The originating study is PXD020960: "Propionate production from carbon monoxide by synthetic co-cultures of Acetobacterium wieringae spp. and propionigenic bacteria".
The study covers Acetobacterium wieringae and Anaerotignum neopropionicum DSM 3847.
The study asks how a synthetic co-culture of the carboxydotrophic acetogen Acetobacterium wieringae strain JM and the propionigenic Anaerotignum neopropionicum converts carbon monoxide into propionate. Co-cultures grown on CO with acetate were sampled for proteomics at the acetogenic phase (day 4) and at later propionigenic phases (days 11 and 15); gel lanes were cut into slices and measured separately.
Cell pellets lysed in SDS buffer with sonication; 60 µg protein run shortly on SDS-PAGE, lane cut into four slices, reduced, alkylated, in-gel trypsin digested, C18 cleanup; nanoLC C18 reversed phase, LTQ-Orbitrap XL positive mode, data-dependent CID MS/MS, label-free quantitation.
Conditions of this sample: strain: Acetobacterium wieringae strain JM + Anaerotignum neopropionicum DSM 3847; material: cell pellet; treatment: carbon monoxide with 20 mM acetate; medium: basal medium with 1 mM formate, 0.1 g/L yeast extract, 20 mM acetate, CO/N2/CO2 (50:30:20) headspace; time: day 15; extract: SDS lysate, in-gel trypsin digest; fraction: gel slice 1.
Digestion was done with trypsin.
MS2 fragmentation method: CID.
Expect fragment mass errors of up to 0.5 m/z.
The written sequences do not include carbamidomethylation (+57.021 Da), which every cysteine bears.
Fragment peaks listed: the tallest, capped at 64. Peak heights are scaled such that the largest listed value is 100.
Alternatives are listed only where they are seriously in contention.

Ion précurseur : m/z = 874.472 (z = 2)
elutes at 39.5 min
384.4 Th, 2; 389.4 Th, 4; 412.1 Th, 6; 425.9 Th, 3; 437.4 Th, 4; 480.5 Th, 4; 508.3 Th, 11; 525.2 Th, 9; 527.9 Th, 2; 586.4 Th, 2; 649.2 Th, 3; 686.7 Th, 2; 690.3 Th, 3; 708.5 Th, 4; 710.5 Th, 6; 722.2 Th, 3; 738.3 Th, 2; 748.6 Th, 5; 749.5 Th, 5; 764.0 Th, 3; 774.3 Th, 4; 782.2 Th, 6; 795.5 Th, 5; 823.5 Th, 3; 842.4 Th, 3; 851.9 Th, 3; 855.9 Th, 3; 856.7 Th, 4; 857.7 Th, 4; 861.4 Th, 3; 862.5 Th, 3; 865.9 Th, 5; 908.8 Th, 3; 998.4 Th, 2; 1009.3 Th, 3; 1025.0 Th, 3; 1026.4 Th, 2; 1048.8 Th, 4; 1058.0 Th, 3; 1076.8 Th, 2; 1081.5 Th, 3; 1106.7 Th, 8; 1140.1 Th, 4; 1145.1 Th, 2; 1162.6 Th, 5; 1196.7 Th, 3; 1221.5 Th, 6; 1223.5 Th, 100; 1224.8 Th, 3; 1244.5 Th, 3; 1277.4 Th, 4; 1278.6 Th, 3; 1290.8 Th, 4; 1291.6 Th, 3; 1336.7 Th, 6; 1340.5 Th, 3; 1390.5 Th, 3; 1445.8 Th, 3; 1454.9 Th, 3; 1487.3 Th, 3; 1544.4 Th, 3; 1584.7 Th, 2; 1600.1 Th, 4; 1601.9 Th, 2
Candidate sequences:
1) LANIIPIEQAVEYM(+15.99)K: 99%
Calculated mass: 1746.9226 Da
Intensity explained: 42%
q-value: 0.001
Taxon: Anaerotignum neopropionicum
Neutral mass: 1746.929 Da
Ions assigned:
- b5-NH3, 508.3
- b5, 525.2
- y6-H2O, 738.3
- b11, 1162.6
- y10, 1223.5
- b12, 1291.6
- y11, 1336.7
- b14-NH3, 1584.7
- b14, 1601.9